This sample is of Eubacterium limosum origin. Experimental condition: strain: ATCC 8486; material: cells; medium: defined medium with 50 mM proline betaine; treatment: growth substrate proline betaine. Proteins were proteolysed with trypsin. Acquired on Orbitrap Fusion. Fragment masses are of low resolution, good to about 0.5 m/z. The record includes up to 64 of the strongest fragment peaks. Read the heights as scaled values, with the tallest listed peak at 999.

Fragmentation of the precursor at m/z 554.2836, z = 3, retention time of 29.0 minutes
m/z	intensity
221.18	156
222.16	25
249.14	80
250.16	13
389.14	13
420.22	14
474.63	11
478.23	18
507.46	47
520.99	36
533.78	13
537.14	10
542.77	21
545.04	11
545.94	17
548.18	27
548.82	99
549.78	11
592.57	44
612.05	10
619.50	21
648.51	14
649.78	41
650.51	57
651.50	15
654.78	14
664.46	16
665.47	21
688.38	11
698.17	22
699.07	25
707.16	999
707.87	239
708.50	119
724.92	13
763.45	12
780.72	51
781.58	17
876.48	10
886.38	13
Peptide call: TFNDAVHLDGIVMTK, 0.99
Modifications: none; Formula: C73H117N19O23S; Theoretical neutral mass: 1659.8290 Da; Precursor error: -0.0 ppm; Cleavages seen: 3 of 14; Source protein: Signal recognition particle receptor FtsY (ftsY, A0AAC9W3V3); Neutral mass: 1659.829 Da; Stretches of unproven order: D4-K15
Fragment annotation: a(2)+ = 221.18, b(2)+ = 249.14, y(12)++ = 649.78, y(13)++ = 707.16, y(14)++ = 780.72